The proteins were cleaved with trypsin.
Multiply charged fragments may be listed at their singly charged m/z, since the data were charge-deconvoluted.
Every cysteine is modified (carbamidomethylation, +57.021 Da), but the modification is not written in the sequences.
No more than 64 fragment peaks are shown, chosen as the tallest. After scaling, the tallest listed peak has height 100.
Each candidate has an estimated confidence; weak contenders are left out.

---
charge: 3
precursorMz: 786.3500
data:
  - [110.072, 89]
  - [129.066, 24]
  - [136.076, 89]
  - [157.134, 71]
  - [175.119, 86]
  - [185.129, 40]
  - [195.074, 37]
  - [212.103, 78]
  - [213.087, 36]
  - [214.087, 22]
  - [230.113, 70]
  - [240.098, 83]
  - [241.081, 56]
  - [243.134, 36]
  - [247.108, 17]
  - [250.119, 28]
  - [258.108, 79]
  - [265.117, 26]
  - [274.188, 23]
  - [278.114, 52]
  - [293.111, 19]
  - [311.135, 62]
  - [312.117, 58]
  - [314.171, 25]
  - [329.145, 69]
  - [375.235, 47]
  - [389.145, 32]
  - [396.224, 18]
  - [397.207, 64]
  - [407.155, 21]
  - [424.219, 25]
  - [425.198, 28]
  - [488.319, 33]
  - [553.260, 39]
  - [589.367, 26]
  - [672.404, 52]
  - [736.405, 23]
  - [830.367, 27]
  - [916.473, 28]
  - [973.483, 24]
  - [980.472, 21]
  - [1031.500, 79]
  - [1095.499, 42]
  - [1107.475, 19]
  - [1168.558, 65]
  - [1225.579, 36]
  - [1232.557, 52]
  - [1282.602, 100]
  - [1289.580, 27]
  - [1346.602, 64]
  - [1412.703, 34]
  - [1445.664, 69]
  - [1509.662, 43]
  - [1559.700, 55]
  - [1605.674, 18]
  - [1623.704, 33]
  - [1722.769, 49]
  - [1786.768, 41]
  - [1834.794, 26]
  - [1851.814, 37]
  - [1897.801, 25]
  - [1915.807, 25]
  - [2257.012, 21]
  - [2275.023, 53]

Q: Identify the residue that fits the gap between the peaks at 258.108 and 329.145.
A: Here the gap is 71.037, a match for alanine (A) with its residue mass of 71.037.

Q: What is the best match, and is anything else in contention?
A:
  QEAIEYNYGGHDEDM[+15.9949]TLTVR	99%

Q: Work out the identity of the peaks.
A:
imm. H 110.072
imm. Y 136.076
int. AI-CO 157.134
y1 175.119
int. AI 185.129
a2 230.113
b2-H2O 240.098
b2-NH3 241.081
int. IE 243.134
int. YN-CO 250.119
b2 258.108
int. EY-CO 265.117
y2 274.188
int. YN 278.114
int. EY 293.111
b3-H2O 311.135
b3-NH3 312.117
int. EAI 314.171
b3 329.145
y3 375.235
int. EYN-H2O 389.145
int. EYN 407.155
b4-H2O 424.219
b4-NH3 425.198
y4 488.319
b5-H2O 553.260
y5 589.367
y6-CH4SO 672.404
y6 736.405
b7-H2O 830.367
y8-CH4SO 916.473
y8 980.472
y9-CH4SO 1031.500
y9 1095.499
b10-H2O 1107.475
y10-CH4SO 1168.558
y11-CH4SO 1225.579
y10 1232.557
y12-CH4SO 1282.602
y11 1289.580
y12 1346.602
y13-CH4SO 1445.664
y13 1509.662
y14-CH4SO 1559.700
y14 1623.704
y15-CH4SO 1722.769
y15 1786.768
y16-CH4SO 1851.814
y16-H2O 1897.801
y16 1915.807

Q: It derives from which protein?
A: Ubiquitin carboxyl-terminal hydrolase 7 (LOC126912510, A0A9R0F3U9, Spodoptera frugiperda), residues 544 to 563.

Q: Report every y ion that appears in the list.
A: y1, y2, y3, y4, y5, y6, y8, y9, y10, y11, y12, y13, y14, y15 and y16.